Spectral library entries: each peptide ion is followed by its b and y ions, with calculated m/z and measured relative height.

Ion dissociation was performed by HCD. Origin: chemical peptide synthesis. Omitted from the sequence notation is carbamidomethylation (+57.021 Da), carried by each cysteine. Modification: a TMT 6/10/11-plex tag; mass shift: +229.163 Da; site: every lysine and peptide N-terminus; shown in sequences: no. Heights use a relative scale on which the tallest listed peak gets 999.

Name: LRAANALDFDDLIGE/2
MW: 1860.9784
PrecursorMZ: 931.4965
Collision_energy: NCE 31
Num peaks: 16
148.060 10 y1
205.082 30 y2
318.166 30 y3
470.301 20 b7(2+)
527.814 190 b8(2+)
601.348 20 b9(2+)
658.862 150 b10(2+)
716.375 999 b11(2+)
772.917 500 b12(2+)
826.510 10 b6
829.459 170 b13(2+)
857.970 60 b14(2+)
939.594 20 b7
1054.621 40 b8
1431.743 30 b11
1544.827 20 b12

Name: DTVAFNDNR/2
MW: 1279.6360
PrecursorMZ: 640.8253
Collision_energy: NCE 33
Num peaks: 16
175.119 120 y1
289.162 999 y2
345.197 140 b1
404.189 10 y3
446.245 90 b2
518.232 20 y4
545.313 150 b3
616.350 210 b4
665.300 30 y5
736.337 50 y6
763.419 90 b5
835.406 30 y7
877.462 40 b6
936.453 80 y8
992.489 340 b7
1106.532 30 b8

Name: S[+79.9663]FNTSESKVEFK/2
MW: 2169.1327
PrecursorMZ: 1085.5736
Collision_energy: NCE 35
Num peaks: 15
376.276 869 y1
397.169 240 b1
523.344 999 y2
598.376 230 y6(2+)
652.387 569 y3
662.897 120 y7(2+)
706.414 190 y8(2+)
751.455 410 y4
756.937 110 y9(2+)
887.493 310 y11(2+)
1108.713 170 y5
1195.745 509 y6
1411.820 300 y8
1512.867 170 y9
1626.910 220 y10

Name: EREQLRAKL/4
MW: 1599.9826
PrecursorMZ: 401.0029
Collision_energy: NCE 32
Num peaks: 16
132.102 450 y1
258.161 450 b2(2+)
322.682 250 b3(2+)
347.872 549 b6(3+)
358.753 437 y4(2+)
359.213 524 b1
386.711 812 b4(2+)
414.933 487 y8(3+)
415.295 999 y5(2+)
443.253 487 b5(2+)
479.324 799 y6(2+)
489.360 724 y2
543.845 712 y7(2+)
556.822 337 b7(2+)
560.397 450 y3
644.357 325 b3

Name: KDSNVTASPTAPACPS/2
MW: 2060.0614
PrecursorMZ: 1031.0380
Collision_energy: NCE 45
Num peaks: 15
106.050 10 y1
203.103 999 y2
363.133 370 y3
531.223 50 y5
587.428 290 b1
631.361 270 b8(2+)
679.888 30 b9(2+)
702.455 519 b2
730.411 20 b10(2+)
789.487 90 b3
903.530 589 b4
1002.598 210 b5
1103.646 180 b6
1174.683 130 b7
1261.715 80 b8

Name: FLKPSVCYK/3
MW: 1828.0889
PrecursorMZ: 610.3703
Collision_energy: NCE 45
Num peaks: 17
376.276 470 y1
377.239 999 b1
424.294 210 b3(2+)
472.820 30 b4(2+)
490.323 559 b2
516.336 130 b5(2+)
539.339 380 y2
565.871 50 b6(2+)
645.886 40 b7(2+)
670.394 30 y7(2+)
699.370 430 y3
726.936 20 y8(2+)
798.438 140 y4
847.581 130 b3
885.470 140 y5
982.523 599 y6
1031.665 20 b5

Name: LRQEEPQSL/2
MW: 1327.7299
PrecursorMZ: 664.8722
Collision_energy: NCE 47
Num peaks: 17
132.102 480 y1
219.134 300 y2
343.254 440 b1
347.193 40 y3
378.732 999 b4(2+)
443.253 749 b5(2+)
444.245 120 y4
491.780 599 b6(2+)
499.355 380 b2
555.809 150 b7(2+)
599.325 130 b8(2+)
627.414 80 b3
756.457 250 b4
885.499 220 b5
982.552 40 b6
986.490 20 y8
1110.610 20 b7

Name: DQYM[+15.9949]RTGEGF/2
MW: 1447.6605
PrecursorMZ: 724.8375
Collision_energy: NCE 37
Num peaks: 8
166.086 272 y1
223.108 272 y2
345.197 999 b1
473.256 545 b2
636.319 545 b3
666.321 182 y6
1040.503 545 b6
1226.567 272 b8

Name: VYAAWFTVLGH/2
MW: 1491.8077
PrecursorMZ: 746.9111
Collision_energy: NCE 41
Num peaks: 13
156.077 989 y1
213.098 659 y2
326.182 160 y3
329.239 290 b1
425.251 20 y4
492.302 240 b2
526.298 20 y5
563.339 450 b3
634.376 999 b4
820.456 480 b5
967.524 170 b6
1068.572 100 b7
1167.640 10 b8

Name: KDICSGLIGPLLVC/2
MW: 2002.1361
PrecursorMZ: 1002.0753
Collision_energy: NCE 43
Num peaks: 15
179.048 385 y1
278.117 108 y2
587.428 120 b1
616.857 999 b7(2+)
673.399 229 b8(2+)
701.910 373 b9(2+)
702.455 337 b2
750.436 24 b10(2+)
815.539 60 b3
975.570 48 b4
1062.602 48 b5
1119.623 217 b6
1232.707 169 b7
1345.791 48 b8
1402.813 60 b9

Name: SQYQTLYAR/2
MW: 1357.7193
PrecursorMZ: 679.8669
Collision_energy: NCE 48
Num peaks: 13
175.119 939 y1
246.156 170 y2
317.202 390 b1
409.219 130 y3
445.261 999 b2
522.303 100 y4
608.324 500 b3
623.351 90 y5
736.383 490 b4
751.410 50 y6
837.430 260 b5
914.473 40 y7
950.514 40 b6